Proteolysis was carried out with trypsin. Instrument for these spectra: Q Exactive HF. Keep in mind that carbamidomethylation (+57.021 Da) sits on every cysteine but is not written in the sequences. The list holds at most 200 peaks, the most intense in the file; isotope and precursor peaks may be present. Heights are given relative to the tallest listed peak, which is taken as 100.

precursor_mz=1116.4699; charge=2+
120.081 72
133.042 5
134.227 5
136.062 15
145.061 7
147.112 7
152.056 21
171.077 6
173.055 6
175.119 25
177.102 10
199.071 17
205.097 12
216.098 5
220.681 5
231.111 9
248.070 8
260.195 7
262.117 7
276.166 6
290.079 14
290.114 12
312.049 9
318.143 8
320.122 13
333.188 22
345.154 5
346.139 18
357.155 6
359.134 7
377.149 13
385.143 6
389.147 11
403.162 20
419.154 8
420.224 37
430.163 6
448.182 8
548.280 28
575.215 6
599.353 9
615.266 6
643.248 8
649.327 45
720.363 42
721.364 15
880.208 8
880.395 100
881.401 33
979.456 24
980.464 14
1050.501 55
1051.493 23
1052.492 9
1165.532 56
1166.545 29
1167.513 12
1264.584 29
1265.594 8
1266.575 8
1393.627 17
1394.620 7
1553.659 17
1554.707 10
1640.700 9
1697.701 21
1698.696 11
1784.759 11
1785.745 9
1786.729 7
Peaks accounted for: y(1) +R = 175.119, y(2) +T = 276.166, y(3) +G = 333.188, y(4) +S = 420.224, y(5) +Q = 548.280, y(6) +T = 649.327, y(7) +A = 720.363, y(8) +C = 880.395, y(9) +V = 979.456, y(10) +A = 1050.501, y(11) +D = 1165.532, y(12) +V = 1264.584, y(13) +E = 1393.627, y(14) +C = 1553.659, y(15) +S = 1640.700, y(16) +G = 1697.701, y(17) +S = 1784.759, b(2) +DG = 173.055, b(3) +F = 320.122, b(4) +G = 377.149, b(5) +A = 448.182, b(4)-H2O = 359.134, a(2) = 145.061, int. GF-CO = 177.102, int. GF = 205.097, int. QS = 216.098, int. SC = 248.070, int. GFG = 262.117, int. CE = 290.079, int. CEV = 389.147, F immonium = 120.081, C(cam) immonium = 133.042, y(7) iso1 = 721.364, y(8) iso1 = 881.401, y(9) iso1 = 980.464, y(11) iso1 = 1166.545, y(12) iso1 = 1265.594, y(13) iso1 = 1394.620, y(16) iso1 = 1698.696
Leading candidate: DGFGASGSCEVDAVCATQSGTR
Assignment confidence: firm, 99%
Calculated mass: 2230.9219 Da; Backbone bonds with an ion: 20 of 21; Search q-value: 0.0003; Observed mass: 2230.925 Da; Stretches of unproven order: D1-G2